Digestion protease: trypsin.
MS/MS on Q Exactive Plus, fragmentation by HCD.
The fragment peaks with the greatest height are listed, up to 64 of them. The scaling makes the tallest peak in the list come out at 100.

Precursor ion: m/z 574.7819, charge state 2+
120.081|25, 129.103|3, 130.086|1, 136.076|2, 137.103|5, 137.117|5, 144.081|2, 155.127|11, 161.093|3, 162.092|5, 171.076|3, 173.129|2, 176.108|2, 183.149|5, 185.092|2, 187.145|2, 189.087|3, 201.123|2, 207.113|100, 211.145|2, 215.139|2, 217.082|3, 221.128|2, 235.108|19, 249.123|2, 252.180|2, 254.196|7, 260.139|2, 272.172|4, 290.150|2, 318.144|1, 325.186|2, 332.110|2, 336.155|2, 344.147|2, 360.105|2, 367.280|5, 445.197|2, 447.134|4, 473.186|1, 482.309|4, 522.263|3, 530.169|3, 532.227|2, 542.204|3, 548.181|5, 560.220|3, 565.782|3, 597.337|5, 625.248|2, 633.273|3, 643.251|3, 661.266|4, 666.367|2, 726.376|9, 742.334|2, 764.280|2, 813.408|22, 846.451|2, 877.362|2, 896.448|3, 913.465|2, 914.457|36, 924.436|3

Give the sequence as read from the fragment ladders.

A neutral mass of 1147.549 Da follows from the precursor at m/z 574.7819 with charge 2+.

The y-ion series, read from the C-terminus, with a start of 19.018 (water plus a proton):
y1 155.127: +136.109 = K(+8.01)
y2 254.196: +99.069 = V
y3 367.280: +113.084 = L/I
y4 482.309: +115.029 = D
y5 597.337: +115.028 = D
y6 726.376: +129.039 = E
y7 813.408: +87.032 = S
y8 914.457: +101.049 = T
Last y -> MH+ (whole peptide): 234.10 = perhaps A + Y, or F + S, or H + P (order unknown)

b ladder as read from the N-terminus, with a proton (1.007) as the base:
b2 235.108: +234.101 = perhaps A + Y, or F + S, or H + P (order unknown)
b3 336.155: +101.047 = T

Sequence with mass gaps: <gap 234.101>TSEDDLVK[Label:13C(6)15N(2)]. L is written for L/I.

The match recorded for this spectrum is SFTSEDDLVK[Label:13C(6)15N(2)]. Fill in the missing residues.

- SF: calculated 234.100, observed 234.101
The peptide's calculated mass is 1147.549 Da.

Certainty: 99%
Explained peaks: y1+ 155.127 | y2+ 254.196 | y3+ 367.280 | y4+ 482.309 | y5+ 597.337 | y6+ 726.376 | y7+ 813.408 | y8+ 914.457 | b2+ 235.108 | b3+ 336.155 | y1-H2O+ 137.117 | y8-H2O+ 896.448 | y9-H2O++ 522.263 | b3-H2O+ 318.144 | b7-H2O+ 764.280 | b8-H2O+ 877.362 | a2+ 207.113 | prec-H2O++ 565.782 | int. TS-CO 161.093 | int. TS-H2O 171.076 | int. TS 189.087 | int. SE 217.082 | int. FT-CO 221.128 | int. FT 249.123 | int. SED 332.110 | int. DDL 344.147 | int. EDD 360.105 | int. SEDD 447.134 | int. EDDL 473.186 | imm. F 120.081